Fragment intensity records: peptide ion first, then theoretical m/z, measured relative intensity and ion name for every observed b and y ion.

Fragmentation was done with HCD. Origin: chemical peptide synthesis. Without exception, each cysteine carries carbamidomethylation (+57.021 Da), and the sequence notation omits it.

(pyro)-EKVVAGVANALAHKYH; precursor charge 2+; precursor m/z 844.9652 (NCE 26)
1533.854:270 b15+,
1370.790:340 b14+,
1350.728:120 y13+,
1251.659:649 y12+,
1242.695:220 b13+,
1180.622:829 y11+,
1123.601:180 y10+,
1105.636:130 b12+,
1034.599:90 b11+,
1024.532:829 y9+,
953.495:350 y8+,
921.515:90 b10+,
850.478:100 b9+,
839.452:200 y7+,
768.415:210 y6+,
767.430:999 b15++,
736.435:170 b8+,
725.402:210 y14++,
685.899:260 b14++,
675.867:639 y13++,
665.398:400 b7+,
655.331:360 y5+,
626.333:290 y12++,
590.815:60 y11++,
584.294:390 y4+,
566.330:230 b6+,
509.308:509 b5+,
447.235:400 y3+,
438.271:639 b4+,
339.203:559 b3+,
319.140:779 y2+,
240.134:280 b2+,
156.077:929 y1+

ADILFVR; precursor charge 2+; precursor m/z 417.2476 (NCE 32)
762.451:180 y6+,
647.424:380 y5+,
534.340:999 y4+,
421.256:839 y3+,
300.155:100 b3+,
274.187:110 y2+,
187.071:190 b2+,
175.119:390 y1+

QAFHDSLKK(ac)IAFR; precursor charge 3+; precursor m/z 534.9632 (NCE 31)
1119.652:160 y9+,
1004.625:50 y8+,
927.468:110 b8+,
804.509:240 y6+,
799.373:100 b7+,
737.912:220 y12++,
702.393:609 y11++,
676.414:909 y5+,
628.859:460 y10++,
560.330:330 y9++,
506.309:999 y4+,
502.816:270 y8++,
459.300:40 y7++,
402.758:330 y6++,
393.224:599 y3+,
338.711:170 y5++,
322.187:100 y2+,
200.103:40 b2+,
175.119:140 y1+

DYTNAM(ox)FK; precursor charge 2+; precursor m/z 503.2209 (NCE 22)
727.344:999 y6+,
626.297:340 y5+,
565.225:20 b5+,
512.254:130 y4+,
445.707:50 y7++,
441.217:60 y3+,
380.145:90 b3+,
364.176:90 y6++,
294.181:50 y2+,
279.098:340 b2+,
147.113:30 y1+

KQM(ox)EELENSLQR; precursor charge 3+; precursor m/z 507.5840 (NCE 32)
1018.451:20 b8+,
904.408:110 b7+,
859.463:70 y7+,
775.365:350 b6+,
746.379:370 y6+,
662.281:669 b5+,
617.337:999 y5+,
553.245:30 b9++,
533.239:220 b4+,
503.294:519 y4+,
416.262:370 y3+,
404.196:80 b3+,
331.644:80 b5++,
303.178:350 y2+,
267.123:20 b4++,
257.161:30 b2+,
252.150:20 y4++,
208.634:10 y3++,
175.119:220 y1+